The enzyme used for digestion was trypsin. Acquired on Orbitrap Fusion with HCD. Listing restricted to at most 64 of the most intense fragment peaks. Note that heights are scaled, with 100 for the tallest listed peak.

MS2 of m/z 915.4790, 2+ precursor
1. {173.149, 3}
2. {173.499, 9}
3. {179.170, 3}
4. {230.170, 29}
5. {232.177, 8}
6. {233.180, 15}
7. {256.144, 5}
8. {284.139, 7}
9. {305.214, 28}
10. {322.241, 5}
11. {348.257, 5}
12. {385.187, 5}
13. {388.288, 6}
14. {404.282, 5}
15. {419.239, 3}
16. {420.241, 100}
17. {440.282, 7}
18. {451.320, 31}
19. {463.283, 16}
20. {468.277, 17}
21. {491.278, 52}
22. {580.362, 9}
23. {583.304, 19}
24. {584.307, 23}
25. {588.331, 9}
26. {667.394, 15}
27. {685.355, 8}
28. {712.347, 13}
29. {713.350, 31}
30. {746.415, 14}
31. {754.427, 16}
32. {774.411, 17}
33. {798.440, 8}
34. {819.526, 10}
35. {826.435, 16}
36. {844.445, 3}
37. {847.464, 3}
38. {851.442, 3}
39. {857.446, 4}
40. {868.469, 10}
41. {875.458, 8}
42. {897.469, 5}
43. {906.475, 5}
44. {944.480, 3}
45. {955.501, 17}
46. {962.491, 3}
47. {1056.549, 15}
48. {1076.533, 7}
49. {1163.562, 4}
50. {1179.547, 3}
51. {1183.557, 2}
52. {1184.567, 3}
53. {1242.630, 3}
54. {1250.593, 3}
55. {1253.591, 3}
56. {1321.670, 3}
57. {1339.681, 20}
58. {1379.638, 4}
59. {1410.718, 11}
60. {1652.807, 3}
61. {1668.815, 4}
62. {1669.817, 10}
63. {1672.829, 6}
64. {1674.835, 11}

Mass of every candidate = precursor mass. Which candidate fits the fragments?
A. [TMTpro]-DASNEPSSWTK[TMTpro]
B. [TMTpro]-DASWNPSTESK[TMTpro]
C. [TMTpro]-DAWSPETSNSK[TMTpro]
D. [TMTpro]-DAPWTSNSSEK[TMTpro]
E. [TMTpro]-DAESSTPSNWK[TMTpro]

D; [TMTpro]-DAPWTSNSSEK[TMTpro].

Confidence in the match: 99%
Peak assignments:
- y1, 451.320
- y2, 580.362
- y3, 667.394
- y4, 754.427
- y5, 868.469
- y6, 955.501
- y7, 1056.549
- y8, 1242.630
- y9, 1339.681
- y10, 1410.718
- b1, 420.241
- b2, 491.278
- b3, 588.331
- b4, 774.411
- b5, 875.458
- b6, 962.491
- b7, 1076.533
- b8, 1163.562
- b9, 1250.593
- b10, 1379.638
- y5-NH3, 851.442
- y9-H2O, 1321.670
- b5-H2O, 857.446
- b6-H2O, 944.480
- a2, 463.283
- a4, 746.415
- a5, 847.464
- parent-H2O++, 906.475
- PW-CO internal, 256.144
- PW internal, 284.139
- PWT internal, 385.187
- intact tag, 305.214